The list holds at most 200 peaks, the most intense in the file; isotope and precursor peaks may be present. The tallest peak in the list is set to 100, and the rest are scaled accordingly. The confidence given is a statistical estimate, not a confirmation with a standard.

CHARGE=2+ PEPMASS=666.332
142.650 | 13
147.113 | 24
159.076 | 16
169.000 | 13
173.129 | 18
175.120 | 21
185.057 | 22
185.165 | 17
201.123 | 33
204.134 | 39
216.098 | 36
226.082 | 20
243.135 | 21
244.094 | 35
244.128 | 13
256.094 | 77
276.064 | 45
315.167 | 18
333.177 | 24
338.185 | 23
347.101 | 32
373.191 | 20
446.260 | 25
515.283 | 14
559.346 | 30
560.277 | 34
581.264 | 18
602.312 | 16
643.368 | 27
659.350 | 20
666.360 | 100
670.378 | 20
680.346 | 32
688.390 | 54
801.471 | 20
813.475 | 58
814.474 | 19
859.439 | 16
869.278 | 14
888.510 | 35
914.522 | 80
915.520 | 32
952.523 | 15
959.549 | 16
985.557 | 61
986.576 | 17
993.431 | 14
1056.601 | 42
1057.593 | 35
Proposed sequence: DC(+57.02)AATGLFAHIR 99%
Intensity explained: 30%
Backbone bonds with an ion: 6 of 11
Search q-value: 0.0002
Measured neutral mass: 1330.649 Da
Labelled peaks:
y1: 175.120
internal AAT: 244.128
b2: 276.064
b3: 347.101
y5: 643.368
y7: 813.475
y7 13C: 814.474
y8: 914.522
y8 13C: 915.520
y9: 985.557
y10: 1056.601
Another precursor seems to contribute: NEISHVSTGGGASLELLEGK, charge 3, m/z 666.68; its peaks: y1 147.113, y2 204.134, b2 244.094, y3 333.177, y4 446.260, y5 559.346, b5 581.264, y6 688.390, y7 801.471, y8 888.510

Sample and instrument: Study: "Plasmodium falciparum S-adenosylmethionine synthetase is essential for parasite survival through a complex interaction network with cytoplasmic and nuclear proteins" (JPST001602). The sample: organism: Plasmodium falciparum; strain: NF54; extract: streptavidin pull-down of biotinylated proteins; method: nanoLC-MS/MS Orbitrap Exploris 480 DDA positive mode. Protease: trypsin. Method used for fragmentation: HCD.